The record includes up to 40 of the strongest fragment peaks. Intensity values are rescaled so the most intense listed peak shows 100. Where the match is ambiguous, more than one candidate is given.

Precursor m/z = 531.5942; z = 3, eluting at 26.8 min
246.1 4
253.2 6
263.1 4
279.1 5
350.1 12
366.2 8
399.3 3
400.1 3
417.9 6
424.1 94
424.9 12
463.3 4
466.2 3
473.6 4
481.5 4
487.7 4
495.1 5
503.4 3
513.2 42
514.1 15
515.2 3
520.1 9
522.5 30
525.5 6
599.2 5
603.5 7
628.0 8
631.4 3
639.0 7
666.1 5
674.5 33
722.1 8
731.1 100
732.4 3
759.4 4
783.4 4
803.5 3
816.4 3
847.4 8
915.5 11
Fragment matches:
y2 +IN 246.1
y6 631.4
y7 +Q 759.4
b2 +DF 263.1
b4 +KE 520.1
b7 2+ +NAE 417.9
b10 2+ +QSR 603.5
b11 2+ +A 639.0
b12 2+ +A 674.5
b13 2+ +I 731.1
b7-H2O 816.4
Possible peptides:
#1 DFKENAEQSRAAIN (99%)
Mods: none | Elemental formula: C66H105N21O25 | Precursor error: +1.1 ppm | Bond coverage: 8 of 13 | Organism: Homo sapiens | Precursor neutral mass: 1591.761 Da | Specificity: one end was not made by the enzyme

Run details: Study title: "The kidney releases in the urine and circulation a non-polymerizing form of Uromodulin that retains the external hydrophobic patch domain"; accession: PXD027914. Taxon: Homo sapiens. Sample conditions: method: Orbitrap Fusion Lumos, chymotrypsin digest, CID. enzyme=chymotrypsin. The peptide ions were fragmented by CID. Fragments were measured at unit resolution, so match them within 0.5 m/z.